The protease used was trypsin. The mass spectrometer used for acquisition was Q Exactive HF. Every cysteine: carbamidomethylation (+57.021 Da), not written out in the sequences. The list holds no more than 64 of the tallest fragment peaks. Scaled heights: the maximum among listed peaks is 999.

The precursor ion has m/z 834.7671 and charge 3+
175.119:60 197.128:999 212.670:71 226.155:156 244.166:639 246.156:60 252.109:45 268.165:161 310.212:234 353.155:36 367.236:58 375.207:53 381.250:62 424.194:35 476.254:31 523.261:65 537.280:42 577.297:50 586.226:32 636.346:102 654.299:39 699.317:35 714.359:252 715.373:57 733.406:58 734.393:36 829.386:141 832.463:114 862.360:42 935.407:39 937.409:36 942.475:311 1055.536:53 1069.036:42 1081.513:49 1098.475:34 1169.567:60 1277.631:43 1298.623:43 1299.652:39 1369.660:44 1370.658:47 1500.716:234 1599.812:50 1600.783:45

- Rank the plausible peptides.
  {"GIPVIATNHVMAENILDHTTMPK": "99%"}

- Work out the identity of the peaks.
  PV internal = 197.128 | y2+ = 244.166 | y8+ = 942.475 | y6+ = 714.359 | IPV internal = 310.212 | y13+ = 1500.716 | b3+ = 268.165 | y2-H2O+ = 226.155 | y7+ = 829.386 | PVIA internal = 381.250 | b22-H2O++ = 1169.567 | b4+ = 367.236 | b14-H2O++ = 715.373 | y3+ = 375.207 | y9+ = 1055.536 | y14+ = 1599.812 | y5+ = 577.297 | y12+ isotope = 1370.658 | NH internal = 252.109 | y12+ = 1369.660 | y11+ = 1298.623 | TNH internal = 353.155 | ATNH internal = 424.194 | y4+ = 476.254

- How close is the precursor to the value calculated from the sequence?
  The theoretical m/z is 834.7663, which gives an error of +1.0 ppm.

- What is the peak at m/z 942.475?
  That peak, m/z 942.475, is y8+: the last 8 residues (LDHTTMPK), charge 1+.

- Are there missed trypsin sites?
  Missed sites: 0.

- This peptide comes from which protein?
  D-inositol 3-phosphate glycosyltransferase (F6W70_00955, A0AAD3X2S0, Microbacterium maritypicum), residues 143 to 165; number of other genes with the same peptide: 3.